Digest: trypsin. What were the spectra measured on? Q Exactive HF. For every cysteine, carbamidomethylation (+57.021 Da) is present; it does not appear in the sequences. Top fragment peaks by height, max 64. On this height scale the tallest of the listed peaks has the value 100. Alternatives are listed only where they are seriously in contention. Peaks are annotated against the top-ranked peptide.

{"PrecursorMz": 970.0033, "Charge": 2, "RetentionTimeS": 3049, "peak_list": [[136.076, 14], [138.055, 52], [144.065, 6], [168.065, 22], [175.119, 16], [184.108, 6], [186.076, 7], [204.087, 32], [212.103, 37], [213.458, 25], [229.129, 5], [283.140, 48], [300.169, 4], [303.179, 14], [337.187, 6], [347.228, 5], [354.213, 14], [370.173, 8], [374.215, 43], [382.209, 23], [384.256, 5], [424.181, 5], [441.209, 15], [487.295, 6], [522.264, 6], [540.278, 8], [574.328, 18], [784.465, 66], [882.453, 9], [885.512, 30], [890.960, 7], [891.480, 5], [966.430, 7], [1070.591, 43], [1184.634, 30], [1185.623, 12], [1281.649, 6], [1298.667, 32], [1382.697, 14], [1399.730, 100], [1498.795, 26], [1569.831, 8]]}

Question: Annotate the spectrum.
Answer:
175.119 → y1 +R
303.179 → y2 +Q
374.215 → y3 +A
487.295 → y4 +I
574.328 → y5 +S
784.465 → y7 +PL
885.512 → y8 +T
1070.591 → y10 +GQ
1184.634 → y11 +N
1298.667 → y12 +N
1399.730 → y13 +T
1498.795 → y14 +V
1569.831 → y15 +A
890.960 → y17++ +PN
370.173 → b4
441.209 → b5 +A
540.278 → b6 +V
1281.649 → y12-NH3
1382.697 → y13-NH3
882.453 → y17-NH3++
424.181 → b5-NH3
522.264 → b6-H2O
184.108 → internal PN-CO
212.103 → internal PN
283.140 → internal PNA
382.209 → internal PNAV

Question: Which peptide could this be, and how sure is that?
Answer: ASPNAVTNNGQTPLSIAQR
Match probability: 99%

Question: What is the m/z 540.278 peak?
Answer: m/z 540.278, ion b6, the first 6 residues (ASPNAV), charge 1+.

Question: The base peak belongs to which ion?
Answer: The peak at m/z 1399.730 is y13: the last 13 residues (TNNGQTPLSIAQR), charge 1+.